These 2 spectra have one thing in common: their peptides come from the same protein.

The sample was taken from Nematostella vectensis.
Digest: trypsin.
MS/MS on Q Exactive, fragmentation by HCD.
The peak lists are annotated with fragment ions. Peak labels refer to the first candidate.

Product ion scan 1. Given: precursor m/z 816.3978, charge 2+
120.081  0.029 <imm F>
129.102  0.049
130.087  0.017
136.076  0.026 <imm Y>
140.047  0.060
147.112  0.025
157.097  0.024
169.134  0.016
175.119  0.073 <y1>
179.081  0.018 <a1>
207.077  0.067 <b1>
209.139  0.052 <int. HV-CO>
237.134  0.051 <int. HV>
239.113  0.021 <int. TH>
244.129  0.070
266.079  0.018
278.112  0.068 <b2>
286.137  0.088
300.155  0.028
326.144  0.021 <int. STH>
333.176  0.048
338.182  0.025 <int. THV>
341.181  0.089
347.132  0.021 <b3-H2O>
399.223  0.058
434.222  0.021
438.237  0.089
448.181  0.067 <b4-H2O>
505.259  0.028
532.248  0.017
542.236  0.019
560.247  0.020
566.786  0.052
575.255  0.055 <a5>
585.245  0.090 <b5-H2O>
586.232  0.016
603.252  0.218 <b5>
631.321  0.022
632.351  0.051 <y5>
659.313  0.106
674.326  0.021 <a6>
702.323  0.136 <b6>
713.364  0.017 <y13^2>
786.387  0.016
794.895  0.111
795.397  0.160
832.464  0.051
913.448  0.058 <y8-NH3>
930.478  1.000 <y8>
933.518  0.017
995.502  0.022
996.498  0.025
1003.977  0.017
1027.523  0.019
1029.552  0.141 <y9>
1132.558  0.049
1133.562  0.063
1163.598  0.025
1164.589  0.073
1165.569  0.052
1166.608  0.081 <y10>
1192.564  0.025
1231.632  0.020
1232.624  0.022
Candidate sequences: {"(+43.01)-YASTHVPNSPFNVR": 0.90}

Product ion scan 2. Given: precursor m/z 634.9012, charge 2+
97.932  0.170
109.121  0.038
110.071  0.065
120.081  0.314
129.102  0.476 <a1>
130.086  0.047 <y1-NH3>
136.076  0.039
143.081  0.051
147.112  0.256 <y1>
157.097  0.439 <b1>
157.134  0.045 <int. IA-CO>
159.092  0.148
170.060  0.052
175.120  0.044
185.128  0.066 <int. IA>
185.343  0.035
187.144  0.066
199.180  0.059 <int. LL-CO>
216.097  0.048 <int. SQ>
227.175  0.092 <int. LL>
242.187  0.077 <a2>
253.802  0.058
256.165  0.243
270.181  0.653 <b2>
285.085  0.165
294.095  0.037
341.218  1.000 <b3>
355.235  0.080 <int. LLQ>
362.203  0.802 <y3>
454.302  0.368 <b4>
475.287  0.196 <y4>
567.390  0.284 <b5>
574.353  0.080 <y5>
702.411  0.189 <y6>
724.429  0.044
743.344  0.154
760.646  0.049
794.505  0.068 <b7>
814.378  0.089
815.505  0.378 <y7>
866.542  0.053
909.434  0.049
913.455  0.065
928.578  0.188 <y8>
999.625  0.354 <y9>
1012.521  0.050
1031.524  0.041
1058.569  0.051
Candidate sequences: {"(+43.01)-LIALLQVLSQK": 0.90}

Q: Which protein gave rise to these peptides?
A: Calponin-homology (CH) domain-containing protein (NEMVEDRAFT_v1g239614, A7RNL3).